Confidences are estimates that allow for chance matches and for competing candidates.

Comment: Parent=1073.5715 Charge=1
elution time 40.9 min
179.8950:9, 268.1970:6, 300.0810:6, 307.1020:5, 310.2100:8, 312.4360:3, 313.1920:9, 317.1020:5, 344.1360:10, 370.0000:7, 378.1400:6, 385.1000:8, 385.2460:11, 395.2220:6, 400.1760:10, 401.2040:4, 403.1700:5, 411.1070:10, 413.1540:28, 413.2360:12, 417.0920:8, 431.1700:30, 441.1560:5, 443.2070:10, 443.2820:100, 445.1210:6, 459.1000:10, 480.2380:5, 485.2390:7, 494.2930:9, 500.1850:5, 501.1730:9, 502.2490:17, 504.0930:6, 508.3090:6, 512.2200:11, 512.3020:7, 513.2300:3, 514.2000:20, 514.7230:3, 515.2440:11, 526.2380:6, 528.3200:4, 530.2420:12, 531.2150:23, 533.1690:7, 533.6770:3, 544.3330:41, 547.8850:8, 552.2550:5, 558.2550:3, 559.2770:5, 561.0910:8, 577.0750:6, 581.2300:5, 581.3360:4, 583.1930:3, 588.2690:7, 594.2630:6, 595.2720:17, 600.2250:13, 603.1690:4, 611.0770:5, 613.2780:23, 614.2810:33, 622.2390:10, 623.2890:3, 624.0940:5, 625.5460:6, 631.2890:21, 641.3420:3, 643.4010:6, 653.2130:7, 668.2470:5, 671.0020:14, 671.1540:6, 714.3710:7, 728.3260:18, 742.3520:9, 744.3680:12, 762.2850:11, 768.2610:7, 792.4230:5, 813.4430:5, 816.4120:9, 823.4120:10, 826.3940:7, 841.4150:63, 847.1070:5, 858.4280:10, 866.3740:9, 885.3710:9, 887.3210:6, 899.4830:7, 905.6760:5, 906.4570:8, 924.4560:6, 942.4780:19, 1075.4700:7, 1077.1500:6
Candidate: VEDSVTPITL - 99%
PTMs: none | Elemental formula: C47H80N10O18 | Precursor error: -0.9 ppm | Intensity explained: 38% | Backbone bonds with an ion: 7 of 9 | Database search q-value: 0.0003 | Protein match: Integrin alpha-X (ITGAX, P20702) | Position in protein: 723-732 | Stretches of unproven order: V1-D3
Peak annotations: 344.1360 = b3 | 413.2360 = TPIT internal | 431.1700 = b4 | 443.2820 = y4 | 502.2490 = a5 | 512.2200 = b5-H2O | 513.2300 = b5-H2O isotope | 530.2420 = b5 | 544.3330 = y5 | 613.2780 = b6-H2O | 631.2890 = b6 | 643.4010 = y6 | 728.3260 = b7 | 823.4120 = b8-H2O | 841.4150 = b8 | 924.4560 = b9-H2O | 942.4780 = b9

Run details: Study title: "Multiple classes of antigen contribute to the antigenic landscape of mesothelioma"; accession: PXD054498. The sample was taken from Homo sapiens. Recorded for this sample: material: pleural effusion cells; clinical group: epithelioid malignant pleural mesothelioma; extract: HLA class I peptides (W6/32 immunoprecipitation). A protease was not used on the sample before the peptides were measured. The instrument was Bruker Daltonics timsTOF series.